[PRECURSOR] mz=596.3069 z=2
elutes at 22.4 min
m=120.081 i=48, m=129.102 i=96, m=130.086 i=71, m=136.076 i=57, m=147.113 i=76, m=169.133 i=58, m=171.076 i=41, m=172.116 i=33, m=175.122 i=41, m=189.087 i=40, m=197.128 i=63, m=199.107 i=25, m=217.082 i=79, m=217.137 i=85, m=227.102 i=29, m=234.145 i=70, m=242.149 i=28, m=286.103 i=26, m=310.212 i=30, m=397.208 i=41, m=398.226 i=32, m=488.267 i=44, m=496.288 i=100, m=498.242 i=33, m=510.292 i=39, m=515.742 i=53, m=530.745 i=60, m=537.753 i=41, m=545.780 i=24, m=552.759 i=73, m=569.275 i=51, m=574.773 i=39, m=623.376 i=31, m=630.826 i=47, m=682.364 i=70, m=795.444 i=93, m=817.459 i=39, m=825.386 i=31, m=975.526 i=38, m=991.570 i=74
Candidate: TDSAGHILYSK 99%
Monoisotopic mass: 1190.5932 Da | Matched intensity: 38% | Bonds covered: 8 of 10 | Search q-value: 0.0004 | From protein: Transmembrane emp24 domain-containing protein 10 (TMED10, P49755) | Order not shown by the fragments: S3-A4, G5-H6
Matched peaks:
mz,ion
147.113,y1
234.145,y2
397.208,y3
510.292,y4
623.376,y5
817.459,y7
975.526,y9
488.267,y9 2+
545.780,y10 2+
217.082,b2
129.102,y1-H2O
130.086,y1-NH3
286.103,b3-H2O
189.087,a2
136.076,Y immonium

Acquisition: The material is from Homo sapiens. Experimental condition: strain: HBMEC (human brain microvascular endothelial cells). Proteins were digested with trypsin. Tandem mass spectra were obtained on Q Exactive HF by means of HCD fragmentation.